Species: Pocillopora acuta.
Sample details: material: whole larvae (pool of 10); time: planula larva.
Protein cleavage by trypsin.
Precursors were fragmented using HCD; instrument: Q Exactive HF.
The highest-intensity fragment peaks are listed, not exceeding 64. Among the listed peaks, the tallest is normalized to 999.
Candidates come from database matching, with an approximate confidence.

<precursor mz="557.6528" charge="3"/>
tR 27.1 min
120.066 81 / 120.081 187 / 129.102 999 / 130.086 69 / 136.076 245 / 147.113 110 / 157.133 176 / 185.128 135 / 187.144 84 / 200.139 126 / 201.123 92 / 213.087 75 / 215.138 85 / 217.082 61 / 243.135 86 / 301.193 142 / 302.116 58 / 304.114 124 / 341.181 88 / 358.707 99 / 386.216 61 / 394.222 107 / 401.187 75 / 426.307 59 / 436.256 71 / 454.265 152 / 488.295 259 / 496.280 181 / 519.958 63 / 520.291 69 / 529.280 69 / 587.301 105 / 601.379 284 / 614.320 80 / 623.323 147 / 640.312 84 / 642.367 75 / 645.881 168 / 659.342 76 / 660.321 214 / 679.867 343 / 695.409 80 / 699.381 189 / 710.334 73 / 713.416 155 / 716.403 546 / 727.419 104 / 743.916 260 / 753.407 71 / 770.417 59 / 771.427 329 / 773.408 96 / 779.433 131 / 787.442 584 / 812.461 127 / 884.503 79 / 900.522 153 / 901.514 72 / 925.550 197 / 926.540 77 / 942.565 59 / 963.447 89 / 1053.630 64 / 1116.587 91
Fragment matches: 147.113 y1 +K | 488.295 y4 +NRA | 601.379 y5 +I | 301.193 y5++ | 716.403 y6 +D | 358.707 y6++ | 787.442 y7 +A | 394.222 y7++ | 900.522 y8 +L | 1116.587 y10 +SE | 623.323 y11++ +E | 679.867 y12++ +L | 743.916 y13++ +K | 496.280 y13+++ | 779.433 y14++ +A | 519.958 y14+++ | 185.128 b2 +LA | 426.307 b4 +KL | 771.427 b7 +ESE | 386.216 b7++ | 884.503 b8 +L | 129.102 y1-H2O | 130.086 y1-NH3 | 200.139 y2-H2O | 201.123 y2-NH3 | 699.381 y6-NH3 | 770.417 y7-NH3 | 614.320 y11-H2O++ | 753.407 b7-H2O | 157.133 a2 | 215.138 LE-CO internal | 217.082 ES internal | 243.135 LE internal | 520.291 y14+++ 13C
Interpretation: LAKLESELADINRAK (confident)
Modifications: none
Precursor error: +0.2 ppm
Share of listed intensity explained: 66%
Cleavages seen: 11 of 14
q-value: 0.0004
Order not fixed by the main ion series: S6-E7, N12-A14